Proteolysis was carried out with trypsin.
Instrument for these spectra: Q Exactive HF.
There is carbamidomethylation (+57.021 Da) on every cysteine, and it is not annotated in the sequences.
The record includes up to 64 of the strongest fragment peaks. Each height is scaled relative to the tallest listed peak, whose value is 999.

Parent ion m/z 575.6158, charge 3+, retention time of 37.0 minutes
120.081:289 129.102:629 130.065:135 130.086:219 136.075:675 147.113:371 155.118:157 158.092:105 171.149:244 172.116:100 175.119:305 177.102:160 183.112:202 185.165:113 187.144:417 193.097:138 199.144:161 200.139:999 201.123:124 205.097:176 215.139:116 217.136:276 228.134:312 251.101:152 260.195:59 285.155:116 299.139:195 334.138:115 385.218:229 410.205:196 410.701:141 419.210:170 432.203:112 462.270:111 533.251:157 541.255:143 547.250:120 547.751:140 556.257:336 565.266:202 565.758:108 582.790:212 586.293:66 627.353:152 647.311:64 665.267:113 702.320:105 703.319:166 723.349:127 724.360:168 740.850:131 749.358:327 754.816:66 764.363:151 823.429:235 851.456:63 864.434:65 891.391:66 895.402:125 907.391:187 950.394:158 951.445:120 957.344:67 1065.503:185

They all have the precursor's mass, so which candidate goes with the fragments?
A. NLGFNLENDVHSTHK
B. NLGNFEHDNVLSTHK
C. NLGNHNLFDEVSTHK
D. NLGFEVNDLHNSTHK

(D)
The b and y ion matches total 6 for A, 5 for B, 5 for C and 11 for D.

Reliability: very high
Peaks accounted for: 200.139 a2, 129.102 y1-H2O, 147.113 y1, 749.358 y13 2+, 228.134 b2, 120.081 imm. F, 385.218 y3, 130.086 y1-NH3, 582.790 y10 2+, 410.205 y7-NH3 2+, 1065.503 y9, 533.251 y9 2+, 740.850 y13-NH3 2+, 723.349 y6, 285.155 b3, 334.138 internal GFE, 586.293 y5, 647.311 y11 2+